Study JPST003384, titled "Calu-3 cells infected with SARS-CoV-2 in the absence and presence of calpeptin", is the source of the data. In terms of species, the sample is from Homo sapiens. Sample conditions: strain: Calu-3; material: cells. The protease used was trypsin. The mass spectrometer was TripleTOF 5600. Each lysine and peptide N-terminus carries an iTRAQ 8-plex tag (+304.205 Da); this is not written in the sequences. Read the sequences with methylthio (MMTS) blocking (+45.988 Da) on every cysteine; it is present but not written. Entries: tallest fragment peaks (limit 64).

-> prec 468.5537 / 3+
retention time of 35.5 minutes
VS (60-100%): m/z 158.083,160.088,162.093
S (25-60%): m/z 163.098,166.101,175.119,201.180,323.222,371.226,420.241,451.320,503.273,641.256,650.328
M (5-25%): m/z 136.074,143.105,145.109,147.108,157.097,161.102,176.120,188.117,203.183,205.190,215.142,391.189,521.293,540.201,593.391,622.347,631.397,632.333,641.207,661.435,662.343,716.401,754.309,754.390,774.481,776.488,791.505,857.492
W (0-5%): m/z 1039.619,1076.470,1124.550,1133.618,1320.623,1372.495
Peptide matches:
1. DTEITCSER, 0.95
PTMs: only the fixed ones
Elemental formula: C48[13C]7H94N15[15N]O22S2
Precursor error: +1.2 ppm
Explained intensity: 23%
From protein: Epithelial cell adhesion molecule (EPCAM, P16422)
Taxon: Homo sapiens
Order not shown by the fragments: I4-C6, S7-E8
Identified fragments: 175.12 [y1]; 391.19 [y3]; 420.24 [b1]; 503.27 [b2-H2O]; 521.29 [b2]; 622.35 [a3]; 650.33 [b3]; 754.31 [y6]